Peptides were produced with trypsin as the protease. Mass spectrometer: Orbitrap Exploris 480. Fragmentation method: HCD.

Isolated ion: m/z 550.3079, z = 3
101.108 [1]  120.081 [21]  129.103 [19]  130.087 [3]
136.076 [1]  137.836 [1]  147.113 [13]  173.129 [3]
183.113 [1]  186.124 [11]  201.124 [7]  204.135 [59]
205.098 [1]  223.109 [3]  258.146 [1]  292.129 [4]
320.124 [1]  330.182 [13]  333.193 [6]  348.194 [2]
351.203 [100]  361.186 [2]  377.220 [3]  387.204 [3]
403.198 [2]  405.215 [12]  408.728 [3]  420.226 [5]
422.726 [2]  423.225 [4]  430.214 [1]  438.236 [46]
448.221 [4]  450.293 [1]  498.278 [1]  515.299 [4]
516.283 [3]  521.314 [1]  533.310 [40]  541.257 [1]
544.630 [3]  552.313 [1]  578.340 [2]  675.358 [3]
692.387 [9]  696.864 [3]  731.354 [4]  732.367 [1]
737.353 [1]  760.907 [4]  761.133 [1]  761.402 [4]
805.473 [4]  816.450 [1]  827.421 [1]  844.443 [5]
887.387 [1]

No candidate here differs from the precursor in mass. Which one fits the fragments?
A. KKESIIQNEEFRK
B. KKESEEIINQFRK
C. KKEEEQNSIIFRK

B = KKESEEIINQFRK. For the b and y ions, the match counts are 4 for A, 10 for B and 5 for C.

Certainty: 99%
Ion assignments: {"a1": 101.108, "imm(F)": 120.081, "b2 2+": 129.103, "y1-NH3": 130.087, "y1": 147.113, "b7 2+": 422.726, "y8-H2O 2+": 515.299, "precursor-NH3 3+": 544.630, "y4": 578.340, "y5-NH3": 675.358, "y5": 692.387, "y11 2+": 696.864, "b6": 731.354, "y12 2+": 760.907, "y12 2+ 13C": 761.402, "y6": 805.473, "a7": 816.450, "b7-NH3": 827.421, "b7": 844.443}